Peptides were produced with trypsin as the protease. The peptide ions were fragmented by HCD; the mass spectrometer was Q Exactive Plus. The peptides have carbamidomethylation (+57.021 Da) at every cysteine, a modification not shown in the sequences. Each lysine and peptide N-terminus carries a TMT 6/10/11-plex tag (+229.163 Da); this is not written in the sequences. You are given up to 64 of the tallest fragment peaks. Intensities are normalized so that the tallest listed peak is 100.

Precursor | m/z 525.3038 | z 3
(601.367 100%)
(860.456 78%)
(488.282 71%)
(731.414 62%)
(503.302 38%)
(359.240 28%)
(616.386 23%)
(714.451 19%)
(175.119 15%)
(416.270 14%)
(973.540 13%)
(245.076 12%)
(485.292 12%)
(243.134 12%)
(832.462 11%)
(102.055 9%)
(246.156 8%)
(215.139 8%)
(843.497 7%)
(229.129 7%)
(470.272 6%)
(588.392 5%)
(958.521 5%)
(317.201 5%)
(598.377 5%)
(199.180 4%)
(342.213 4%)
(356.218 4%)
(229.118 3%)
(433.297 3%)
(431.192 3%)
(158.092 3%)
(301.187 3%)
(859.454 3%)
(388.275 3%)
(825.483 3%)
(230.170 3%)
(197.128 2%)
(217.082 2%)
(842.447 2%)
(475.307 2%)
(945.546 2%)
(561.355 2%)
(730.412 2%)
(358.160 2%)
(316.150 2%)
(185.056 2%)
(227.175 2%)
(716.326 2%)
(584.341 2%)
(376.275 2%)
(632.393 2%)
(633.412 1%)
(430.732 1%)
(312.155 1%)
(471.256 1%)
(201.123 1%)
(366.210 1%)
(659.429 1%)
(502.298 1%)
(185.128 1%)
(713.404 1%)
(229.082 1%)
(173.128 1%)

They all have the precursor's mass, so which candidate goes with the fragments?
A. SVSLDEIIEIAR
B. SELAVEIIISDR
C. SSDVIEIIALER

It is A, SVSLDEIIEIAR. In terms of matched b and y ions, the counts are 16 for A, 2 for B and 10 for C.

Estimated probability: 99%
Annotated peaks: 102.06: imm(E), 158.09: y1-NH3, 173.13: int. SL-CO, 175.12: y1, 185.13: int. IA, 199.18: int. II-CO, 201.12: int. SL, 215.14: int. EI-CO, 217.08: int. DE-CO, 227.18: int. II, 229.12: int. LD, 229.13: y2-NH3, 230.17: intact tag, 243.13: int. EI, 245.08: int. DE, 246.16: y2, 301.19: y5++, 316.15: int. SLD, 317.20: b1, 342.21: y3-NH3, 356.22: int. EII, 358.16: int. LDE, 359.24: y3, 388.28: a2, 416.27: b2, 470.27: y4-H2O, 471.26: y4-NH3, 475.31: a3, 485.29: b3-H2O, 488.28: y4, 503.30: b3, 584.34: y5-NH3, 588.39: a4, 598.38: b4-H2O, 601.37: y5, 616.39: b4, 713.40: b5-H2O, 714.45: y6, 731.41: b5, 825.48: y7-H2O, 832.46: a6, 842.45: b6-H2O, 843.50: y7, 860.46: b6, 945.55: a7, 958.52: y8, 973.54: b7